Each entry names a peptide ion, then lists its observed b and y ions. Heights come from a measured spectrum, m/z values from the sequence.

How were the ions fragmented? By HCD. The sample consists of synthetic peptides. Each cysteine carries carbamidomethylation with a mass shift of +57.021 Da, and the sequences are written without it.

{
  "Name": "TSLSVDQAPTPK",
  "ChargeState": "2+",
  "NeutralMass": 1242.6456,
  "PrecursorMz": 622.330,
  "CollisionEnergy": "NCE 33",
  "msms": [
  {"Mz": 1142.605, "abundance": 30, "ann": "y11"},
  {"Mz": 1055.573, "abundance": 230, "ann": "y10"},
  {"Mz": 942.489, "abundance": 1000, "ann": "y9"},
  {"Mz": 855.457, "abundance": 460, "ann": "y8"},
  {"Mz": 756.389, "abundance": 750, "ann": "y7"},
  {"Mz": 641.362, "abundance": 250, "ann": "y6"},
  {"Mz": 528.290, "abundance": 30, "ann": "y10²⁺"},
  {"Mz": 513.303, "abundance": 240, "ann": "y5"},
  {"Mz": 471.748, "abundance": 10, "ann": "y9²⁺"},
  {"Mz": 442.266, "abundance": 480, "ann": "y4"},
  {"Mz": 428.232, "abundance": 20, "ann": "y8²⁺"},
  {"Mz": 389.203, "abundance": 110, "ann": "b4"},
  {"Mz": 345.213, "abundance": 60, "ann": "y3"},
  {"Mz": 302.171, "abundance": 70, "ann": "b3"},
  {"Mz": 244.166, "abundance": 510, "ann": "y2"},
  {"Mz": 189.087, "abundance": 490, "ann": "b2"},
  {"Mz": 147.113, "abundance": 40, "ann": "y1"}
]
}

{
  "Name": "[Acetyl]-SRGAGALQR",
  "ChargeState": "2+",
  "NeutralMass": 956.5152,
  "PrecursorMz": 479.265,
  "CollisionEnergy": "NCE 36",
  "msms": [
  {"Mz": 783.411, "abundance": 350, "ann": "b8"},
  {"Mz": 672.379, "abundance": 1000, "ann": "y7"},
  {"Mz": 655.352, "abundance": 640, "ann": "b7"},
  {"Mz": 615.357, "abundance": 260, "ann": "y6"},
  {"Mz": 544.320, "abundance": 490, "ann": "y5"},
  {"Mz": 542.268, "abundance": 760, "ann": "b6"},
  {"Mz": 487.299, "abundance": 80, "ann": "y4"},
  {"Mz": 471.231, "abundance": 140, "ann": "b5"},
  {"Mz": 416.262, "abundance": 110, "ann": "y3"},
  {"Mz": 414.744, "abundance": 90, "ann": "y8²⁺"},
  {"Mz": 414.210, "abundance": 50, "ann": "b4"},
  {"Mz": 343.172, "abundance": 40, "ann": "b3"},
  {"Mz": 328.180, "abundance": 20, "ann": "b7²⁺"},
  {"Mz": 303.178, "abundance": 100, "ann": "y2"},
  {"Mz": 286.151, "abundance": 460, "ann": "b2"},
  {"Mz": 271.638, "abundance": 20, "ann": "b6²⁺"},
  {"Mz": 175.119, "abundance": 880, "ann": "y1"}
]
}

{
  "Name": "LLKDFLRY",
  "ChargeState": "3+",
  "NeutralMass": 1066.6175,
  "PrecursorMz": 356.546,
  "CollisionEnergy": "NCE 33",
  "msms": [
  {"Mz": 841.457, "abundance": 170, "ann": "y6"},
  {"Mz": 713.362, "abundance": 1000, "ann": "y5"},
  {"Mz": 598.335, "abundance": 450, "ann": "y4"},
  {"Mz": 470.297, "abundance": 20, "ann": "b4"},
  {"Mz": 451.266, "abundance": 150, "ann": "y3"},
  {"Mz": 421.232, "abundance": 150, "ann": "y6²⁺"},
  {"Mz": 338.182, "abundance": 120, "ann": "y2"},
  {"Mz": 182.081, "abundance": 30, "ann": "y1"}
]
}

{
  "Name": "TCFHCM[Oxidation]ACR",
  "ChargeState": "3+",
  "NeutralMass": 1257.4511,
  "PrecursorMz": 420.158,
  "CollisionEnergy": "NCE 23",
  "msms": [
  {"Mz": 850.312, "abundance": 20, "ann": "y6"},
  {"Mz": 713.253, "abundance": 160, "ann": "y5"},
  {"Mz": 579.209, "abundance": 680, "ann": "y8²⁺"},
  {"Mz": 553.222, "abundance": 30, "ann": "y4"},
  {"Mz": 546.213, "abundance": 10, "ann": "b4"},
  {"Mz": 499.194, "abundance": 1000, "ann": "y7²⁺"},
  {"Mz": 427.143, "abundance": 10, "ann": "b6²⁺"},
  {"Mz": 425.659, "abundance": 240, "ann": "y6²⁺"},
  {"Mz": 406.187, "abundance": 60, "ann": "y3"},
  {"Mz": 357.130, "abundance": 50, "ann": "y5²⁺"},
  {"Mz": 353.625, "abundance": 20, "ann": "b5²⁺"},
  {"Mz": 335.150, "abundance": 30, "ann": "y2"},
  {"Mz": 273.610, "abundance": 10, "ann": "b4²⁺"},
  {"Mz": 262.086, "abundance": 160, "ann": "b2"},
  {"Mz": 175.119, "abundance": 20, "ann": "y1"}
]
}